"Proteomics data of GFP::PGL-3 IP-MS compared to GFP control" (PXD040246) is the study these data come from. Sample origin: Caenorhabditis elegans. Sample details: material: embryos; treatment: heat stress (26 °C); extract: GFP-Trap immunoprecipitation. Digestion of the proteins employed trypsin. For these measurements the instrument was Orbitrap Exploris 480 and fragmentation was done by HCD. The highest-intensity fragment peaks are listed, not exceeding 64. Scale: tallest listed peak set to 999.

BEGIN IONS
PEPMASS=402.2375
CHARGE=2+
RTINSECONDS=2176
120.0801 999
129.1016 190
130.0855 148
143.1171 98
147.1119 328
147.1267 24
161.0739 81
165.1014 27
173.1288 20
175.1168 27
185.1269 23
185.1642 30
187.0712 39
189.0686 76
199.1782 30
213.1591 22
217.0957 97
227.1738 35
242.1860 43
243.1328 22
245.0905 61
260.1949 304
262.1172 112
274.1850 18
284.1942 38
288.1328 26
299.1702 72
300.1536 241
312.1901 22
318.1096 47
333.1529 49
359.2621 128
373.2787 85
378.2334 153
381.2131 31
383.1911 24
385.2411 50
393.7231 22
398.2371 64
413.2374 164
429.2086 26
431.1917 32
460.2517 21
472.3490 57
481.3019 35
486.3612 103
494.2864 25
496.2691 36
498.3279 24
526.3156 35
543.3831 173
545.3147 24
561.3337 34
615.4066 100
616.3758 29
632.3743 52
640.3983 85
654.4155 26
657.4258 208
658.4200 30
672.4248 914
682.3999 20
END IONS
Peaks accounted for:
- y1, 147.1119
- y2, 260.1949
- y3, 373.2787
- y4, 486.3612
- y5, 615.4066
- y6, 672.4248
- b2, 189.0686
- b3, 318.1096
- b4, 431.1917
- y1-H2O, 129.1016
- y1-NH3, 130.0855
- y2-H2O, 242.1860
- y6-H2O, 654.4155
- a2, 161.0739
- parent-NH3(2+), 393.7231
- internal-GEL, 300.1536
- internal-GELL, 413.2374
First choice: MGELLLK - 0.99
Modified residues: none
Intensity explained: 47%
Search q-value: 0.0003
Precursor neutral mass: 802.460 Da